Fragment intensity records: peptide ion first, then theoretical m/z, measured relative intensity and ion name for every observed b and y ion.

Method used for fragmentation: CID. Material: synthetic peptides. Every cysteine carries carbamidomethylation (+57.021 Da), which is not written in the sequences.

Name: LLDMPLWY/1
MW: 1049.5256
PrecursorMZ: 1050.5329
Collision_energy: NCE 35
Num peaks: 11
342.202 3 b3
368.160 9 y2
473.243 2 b4
481.245 1 y3
570.296 6 b5
578.297 67 y4
683.380 16 b6
709.338 11 y5
824.365 9 y6
869.459 100 b7
937.449 5 y7

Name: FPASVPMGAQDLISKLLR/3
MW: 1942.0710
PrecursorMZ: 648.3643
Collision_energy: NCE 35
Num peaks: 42
201.147 1 y3++
245.128 3 b2
265.195 1 y4++
288.203 1 y2
308.711 1 y5++
316.166 3 b3
365.253 1 y6++
401.287 1 y3
403.198 2 b4
421.795 3 y7++
479.308 1 y8++
502.266 8 b5
529.382 1 y4
543.338 1 y9++
578.856 1 y10++
599.319 40 b6
607.367 3 y11++
616.414 4 y5
672.887 2 y12++
721.413 100 y13++
729.498 3 y6
730.359 1 b7
770.948 10 y14++
771.903 1 b15++
787.381 1 b8
814.464 24 y15++
828.445 1 b16++
842.582 1 y7
849.982 43 y16++
858.418 1 b9
884.987 1 b17++
898.509 6 y17++
957.609 1 y8
1085.668 1 y9
1101.503 1 b11
1156.705 1 y10
1213.726 1 y11
1214.587 1 b12
1327.672 1 b13
1344.767 1 y12
1414.703 1 b14
1441.820 1 y13

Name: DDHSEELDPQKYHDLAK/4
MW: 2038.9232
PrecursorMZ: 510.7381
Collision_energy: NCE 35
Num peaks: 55
147.113 1 y1
166.121 1 y3++
184.564 1 b3++
195.111 1 y5+++
218.150 1 y2
228.080 1 b4++
231.061 1 b2
292.164 1 y5++
292.164 1 y7+++
292.601 1 b5++
331.234 3 y3
334.850 1 y8+++
357.122 2 b6++
367.201 55 y9+++
368.120 2 b3
373.695 1 y6++
405.544 8 y10+++
413.664 4 b7++
437.743 4 y7++
443.238 17 y11+++
446.261 6 y4
471.178 8 b8++
486.253 5 y12+++
486.544 5 b12+++
501.772 22 y8++
519.704 1 b9++
529.267 1 y13+++
532.230 4 b13+++
550.298 100 y9++
558.277 5 y14+++
570.573 5 b14+++
583.320 2 y5
584.195 5 b5
603.964 6 y15+++
607.812 30 y10++
608.267 30 b15+++
631.947 2 b16+++
642.306 3 y16+++
664.354 15 y11++
713.237 20 b6
728.875 2 y12++
729.313 3 b12++
746.383 2 y6
793.396 1 y13++
826.321 4 b7
836.912 1 y14++
855.356 1 b14++
874.478 2 y7
905.442 1 y15++
911.898 1 b15++
941.348 9 b8
947.416 1 b16++
1038.401 1 b9
1099.589 1 y9
1294.555 1 b11

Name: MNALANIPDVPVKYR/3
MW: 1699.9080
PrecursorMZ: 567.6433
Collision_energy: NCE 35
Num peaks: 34
175.119 1 y1
233.642 1 y3++
246.091 13 b2
283.176 1 y4++
317.128 20 b3
331.703 5 y5++
338.182 1 y2
381.237 25 y6++
430.212 7 b4
438.751 1 y7++
466.277 2 y3
487.277 37 y8++
501.249 4 b5
543.819 6 y9++
565.346 1 y4
600.840 22 y10++
615.292 1 b6
636.359 61 y11++
662.398 4 y5
682.374 1 b13++
692.901 60 y12++
728.376 100 b7
728.420 100 y13++
761.467 2 y6
763.905 1 b14++
785.441 45 y14++
825.429 1 b8
876.494 1 y7
940.456 3 b9
973.547 7 y8
1039.524 1 b10
1086.631 1 y9
1200.674 1 y10
1271.711 1 y11

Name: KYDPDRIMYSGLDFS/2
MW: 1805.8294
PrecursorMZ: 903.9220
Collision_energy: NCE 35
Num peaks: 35
253.118 1 y2
292.166 2 b2
368.145 1 y3
407.193 29 b3
481.229 5 y4
504.245 1 b4
510.253 1 b8++
538.251 3 y5
591.784 2 b9++
619.272 11 b5
625.283 7 y6
635.300 6 b10++
652.303 7 y11++
663.811 2 b11++
720.353 16 b12++
758.343 2 y13++
775.373 5 b6
777.867 100 b13++
788.346 7 y7
839.875 6 y14++
851.401 45 b14++
888.457 5 b7
919.387 1 y8
1019.498 18 b8
1032.471 1 y9
1182.561 17 b9
1188.572 17 y10
1269.593 7 b10
1303.599 1 y11
1326.615 5 b11
1400.651 73 y12
1439.699 3 b12
1515.678 6 y13
1554.726 3 b13
1678.742 4 y14